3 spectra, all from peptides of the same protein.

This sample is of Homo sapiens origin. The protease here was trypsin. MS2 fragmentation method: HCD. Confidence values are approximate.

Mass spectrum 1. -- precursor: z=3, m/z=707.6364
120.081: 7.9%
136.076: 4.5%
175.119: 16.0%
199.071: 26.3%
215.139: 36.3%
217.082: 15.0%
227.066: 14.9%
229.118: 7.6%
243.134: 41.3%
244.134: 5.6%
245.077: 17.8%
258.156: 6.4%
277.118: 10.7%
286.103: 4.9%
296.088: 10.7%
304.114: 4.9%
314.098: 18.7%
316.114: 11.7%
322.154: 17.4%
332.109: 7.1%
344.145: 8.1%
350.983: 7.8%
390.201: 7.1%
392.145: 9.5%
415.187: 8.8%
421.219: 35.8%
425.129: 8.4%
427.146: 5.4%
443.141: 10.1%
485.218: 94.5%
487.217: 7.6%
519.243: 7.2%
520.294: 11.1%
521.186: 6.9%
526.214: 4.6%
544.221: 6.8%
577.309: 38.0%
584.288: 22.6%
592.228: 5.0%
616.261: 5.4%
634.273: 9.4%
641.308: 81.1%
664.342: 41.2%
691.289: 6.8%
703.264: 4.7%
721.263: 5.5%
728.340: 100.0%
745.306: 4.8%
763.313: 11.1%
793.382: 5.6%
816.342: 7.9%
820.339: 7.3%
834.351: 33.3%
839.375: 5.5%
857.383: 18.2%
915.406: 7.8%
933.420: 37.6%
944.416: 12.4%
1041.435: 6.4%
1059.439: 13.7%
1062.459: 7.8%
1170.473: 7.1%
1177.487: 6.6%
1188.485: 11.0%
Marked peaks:
| m/z | ion |
|---|---|
| 175.12 | y1 +R |
| 322.15 | y2 +M[+15.9949] |
| 485.22 | y3 +Y |
| 584.29 | y4 +V |
| 641.31 | y5 +G |
| 728.34 | y6 +S |
| 857.38 | y7 +E |
| 944.42 | y8 +S |
| 1059.44 | y9 +D |
| 1188.49 | y10 +E |
| 243.13 | b2 +LE |
| 390.20 | b3 +F |
| 519.24 | b4 +E |
| 634.27 | b5 +D |
| 763.31 | b6 +E |
| 834.35 | b7 +A |
| 933.42 | b8 +V |
| 1062.46 | b9 +E |
| 1177.49 | b10 +D |
| 258.16 | y2-64 |
| 421.22 | y3-64 |
| 577.31 | y5-64 |
| 664.34 | y6-64 |
| 793.38 | y7-64 |
| 839.38 | y7-18 |
| 1041.44 | y9-18 |
| 1170.47 | y10-18 |
| 616.26 | b5-18 |
| 745.31 | b6-18 |
| 816.34 | b7-18 |
| 915.41 | b8-18 |
| 215.14 | a2 |
| 199.07 | internal SE-18 |
| 217.08 | internal SE |
| 227.07 | internal ED-18 |
| 229.12 | internal VE |
| 245.08 | internal ED |
| 277.12 | internal EF |
| 286.10 | internal SES-18 |
| 304.11 | internal SES |
| 314.10 | internal EDS-18 |
| 316.11 | internal DEA |
| 332.11 | internal EDS |
| 344.15 | internal VED |
| 392.15 | internal FED |
| 521.19 | internal EFED |
| 120.08 | F immonium |
| 136.08 | Y immonium |
Call: LEFEDEAVEDSESGVYM[+15.9949]R - 0.99

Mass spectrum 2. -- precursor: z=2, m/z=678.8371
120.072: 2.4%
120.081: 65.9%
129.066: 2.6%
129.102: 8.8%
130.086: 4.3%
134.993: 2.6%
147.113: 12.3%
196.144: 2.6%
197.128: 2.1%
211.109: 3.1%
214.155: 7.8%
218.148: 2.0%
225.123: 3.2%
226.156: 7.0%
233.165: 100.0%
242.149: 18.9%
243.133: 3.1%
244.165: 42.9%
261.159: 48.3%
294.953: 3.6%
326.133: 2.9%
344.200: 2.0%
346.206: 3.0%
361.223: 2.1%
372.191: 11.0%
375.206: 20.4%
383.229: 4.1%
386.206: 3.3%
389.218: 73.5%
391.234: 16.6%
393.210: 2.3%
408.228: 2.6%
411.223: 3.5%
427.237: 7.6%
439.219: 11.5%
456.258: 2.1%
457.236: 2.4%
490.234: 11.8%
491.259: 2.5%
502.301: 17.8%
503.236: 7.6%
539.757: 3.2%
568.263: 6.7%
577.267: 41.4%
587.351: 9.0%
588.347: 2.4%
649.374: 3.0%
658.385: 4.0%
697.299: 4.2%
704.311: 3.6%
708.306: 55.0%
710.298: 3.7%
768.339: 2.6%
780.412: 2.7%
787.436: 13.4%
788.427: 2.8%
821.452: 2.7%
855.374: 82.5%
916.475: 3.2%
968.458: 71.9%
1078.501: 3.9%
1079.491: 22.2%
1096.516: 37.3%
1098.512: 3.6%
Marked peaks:
| m/z | ion |
|---|---|
| 147.11 | y1 +K |
| 244.17 | y2 +P |
| 375.21 | y3 +M |
| 490.23 | y4 +D |
| 577.27 | y5 +S |
| 708.31 | y6 +M |
| 855.37 | y7 +F |
| 968.46 | y8 +L |
| 1096.52 | y9 +Q |
| 261.16 | b2 +FL |
| 389.22 | b3 +Q |
| 502.30 | b4 +L |
| 649.37 | b5 +F |
| 780.41 | b6 +M |
| 129.10 | y1-18 |
| 130.09 | y1-17 |
| 226.16 | y2-18 |
| 1078.50 | y9-18 |
| 1079.49 | y9-17 |
| 539.76 | y9-18^2 |
| 372.19 | b3-17 |
| 233.17 | a2 |
| 361.22 | a3 |
| 214.16 | internal LQ-28 |
| 242.15 | internal LQ |
| 120.08 | F immonium |
Call: FLQLFMSDMPK - 0.99

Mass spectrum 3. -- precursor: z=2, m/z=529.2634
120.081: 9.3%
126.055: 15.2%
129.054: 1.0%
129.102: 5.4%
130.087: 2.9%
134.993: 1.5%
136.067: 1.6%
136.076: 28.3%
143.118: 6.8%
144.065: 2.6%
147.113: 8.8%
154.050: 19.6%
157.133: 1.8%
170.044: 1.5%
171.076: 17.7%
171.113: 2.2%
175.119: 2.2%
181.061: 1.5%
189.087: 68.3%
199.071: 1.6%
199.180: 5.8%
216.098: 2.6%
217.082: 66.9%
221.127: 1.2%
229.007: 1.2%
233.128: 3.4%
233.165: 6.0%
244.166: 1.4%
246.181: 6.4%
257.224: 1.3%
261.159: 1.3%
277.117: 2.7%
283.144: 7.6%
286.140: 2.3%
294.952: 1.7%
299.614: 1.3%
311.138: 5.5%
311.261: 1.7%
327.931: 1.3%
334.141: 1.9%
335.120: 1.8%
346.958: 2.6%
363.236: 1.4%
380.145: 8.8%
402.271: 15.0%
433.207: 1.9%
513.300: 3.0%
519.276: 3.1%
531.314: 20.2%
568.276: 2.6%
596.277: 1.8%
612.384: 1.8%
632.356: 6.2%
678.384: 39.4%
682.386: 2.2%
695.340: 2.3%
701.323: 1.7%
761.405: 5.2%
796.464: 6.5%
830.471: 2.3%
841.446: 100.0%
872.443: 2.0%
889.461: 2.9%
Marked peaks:
| m/z | ion |
|---|---|
| 147.11 | y1 +K |
| 246.18 | y2 +V |
| 402.27 | y4 +GV |
| 531.31 | y5 +E |
| 678.38 | y6 +F |
| 841.45 | y7 +Y |
| 217.08 | b2 +SQ[+0.9840] |
| 380.15 | b3 +Y |
| 129.10 | y1-18 |
| 130.09 | y1-17 |
| 513.30 | y5-18 |
| 199.07 | b2-18 |
| 189.09 | a2 |
| 277.12 | internal FE |
| 283.14 | internal YF-28 |
| 286.14 | internal EGV |
| 311.14 | internal YF |
| 334.14 | internal FEG |
| 433.21 | internal FEGV |
| 120.08 | F immonium |
| 136.08 | Y immonium |
Call: SQ[+0.9840]YFEGVVK - 0.99

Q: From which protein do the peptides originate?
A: 5'-AMP-activated protein kinase subunit gamma-2 (PRKAG2, Q9UGJ0).

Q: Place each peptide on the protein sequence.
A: LEFEDEAVEDSESGVYMR (246-263), FLQLFMSDMPK (407-417), SQYFEGVVK (502-510).

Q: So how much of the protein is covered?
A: 7%, that is 38 of 569 residues.